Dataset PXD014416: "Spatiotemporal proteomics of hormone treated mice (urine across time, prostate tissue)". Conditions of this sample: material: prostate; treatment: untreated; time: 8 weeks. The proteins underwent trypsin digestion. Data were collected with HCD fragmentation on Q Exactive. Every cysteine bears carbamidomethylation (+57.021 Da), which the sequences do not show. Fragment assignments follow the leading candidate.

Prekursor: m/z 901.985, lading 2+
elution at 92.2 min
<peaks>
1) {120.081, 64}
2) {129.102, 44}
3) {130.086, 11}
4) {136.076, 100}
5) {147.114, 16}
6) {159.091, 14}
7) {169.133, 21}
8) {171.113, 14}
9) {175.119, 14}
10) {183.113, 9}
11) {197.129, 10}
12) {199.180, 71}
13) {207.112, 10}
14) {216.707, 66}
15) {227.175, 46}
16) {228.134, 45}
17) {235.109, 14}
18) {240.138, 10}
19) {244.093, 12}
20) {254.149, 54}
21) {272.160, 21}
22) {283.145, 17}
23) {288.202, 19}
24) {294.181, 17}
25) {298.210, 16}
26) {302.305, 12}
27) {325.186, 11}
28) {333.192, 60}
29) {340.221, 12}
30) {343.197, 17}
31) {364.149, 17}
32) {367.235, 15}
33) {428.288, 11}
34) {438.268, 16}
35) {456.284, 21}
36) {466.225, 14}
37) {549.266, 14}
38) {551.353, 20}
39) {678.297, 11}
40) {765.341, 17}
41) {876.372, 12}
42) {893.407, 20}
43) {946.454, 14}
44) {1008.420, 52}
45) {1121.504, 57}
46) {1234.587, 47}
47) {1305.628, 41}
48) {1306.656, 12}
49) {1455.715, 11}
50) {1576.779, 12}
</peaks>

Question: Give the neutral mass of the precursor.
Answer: 1801.955 Da. Working: subtract the proton mass 1.00728 from the m/z, then multiply by 2.

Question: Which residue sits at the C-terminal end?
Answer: Lysine (K).

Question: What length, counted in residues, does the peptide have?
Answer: Residue count: 16.

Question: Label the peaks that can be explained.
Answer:
147.11  y1
333.19  y2
549.27  y4
678.30  y5
765.34  y6
893.41  y7
1008.42  y8
1121.50  y9
1234.59  y10
1305.63  y11
1576.78  y14
227.18  b2
129.10  y1-H2O
130.09  y1-NH3
876.37  y7-NH3
367.24  b4-H2O
551.35  b6-H2O
199.18  a2
171.11  int. LG
244.09  int. DQ
254.15  int. LGT-H2O
272.16  int. LGT
298.21  int. LAL
343.20  int. GTLA
159.09  immonium W

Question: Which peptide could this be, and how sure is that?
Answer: ILGTLALIDQSETDWK
How sure: very likely

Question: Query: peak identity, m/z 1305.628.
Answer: What appears at m/z 1305.628 is y11, namely the last 11 residues (ALIDQSETDWK), charge 1+.

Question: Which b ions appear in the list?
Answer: b2.

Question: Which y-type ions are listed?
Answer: y1, y2, y4, y5, y6, y7, y8, y9, y10, y11 and y14.